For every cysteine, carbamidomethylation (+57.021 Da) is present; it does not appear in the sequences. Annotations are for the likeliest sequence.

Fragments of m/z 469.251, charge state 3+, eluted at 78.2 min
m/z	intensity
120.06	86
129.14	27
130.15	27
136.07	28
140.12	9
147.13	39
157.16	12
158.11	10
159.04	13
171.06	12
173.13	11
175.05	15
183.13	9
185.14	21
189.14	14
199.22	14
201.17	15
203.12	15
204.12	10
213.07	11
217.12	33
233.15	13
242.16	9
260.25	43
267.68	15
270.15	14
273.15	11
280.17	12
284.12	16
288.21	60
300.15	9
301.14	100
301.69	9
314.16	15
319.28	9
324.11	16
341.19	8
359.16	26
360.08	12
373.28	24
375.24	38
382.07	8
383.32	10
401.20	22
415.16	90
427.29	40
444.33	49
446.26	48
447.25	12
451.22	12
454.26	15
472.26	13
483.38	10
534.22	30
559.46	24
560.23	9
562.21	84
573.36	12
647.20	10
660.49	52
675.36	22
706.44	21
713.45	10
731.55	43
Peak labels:
- 147.13: y1
- 260.25: y2
- 373.28: y3
- 444.33: y4
- 573.36: y5
- 660.49: y6
- 731.55: y7
- 301.14: b2
- 415.16: b3
- 562.21: b4
- 675.36: b5
- 129.14: y1-H2O
- 242.16: y2-H2O
- 273.15: a2
- 120.06: immonium F
- 136.07: immonium Y
Top candidate: YHNFLASEALIK (almost certain, 99%)
PTMs: none | Calculated mass: 1404.7402 Da | Share of listed intensity explained: 47% | Bond coverage: 10 of 11 | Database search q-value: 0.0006 | Taxon: Prymnesium parvum | Residues whose order the peaks leave open: Y1-H2

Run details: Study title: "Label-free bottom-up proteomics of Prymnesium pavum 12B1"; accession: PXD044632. Sample species: Prymnesium parvum. Sample details: strain: 12B1; material: lyophilized cell pellet; extract: tryptic peptides (urea/SDS lysate). Cleaved with trypsin. Recorded with HCD fragmentation (instrument: Orbitrap Fusion). Fragments were measured at unit resolution, so match them within 0.5 m/z.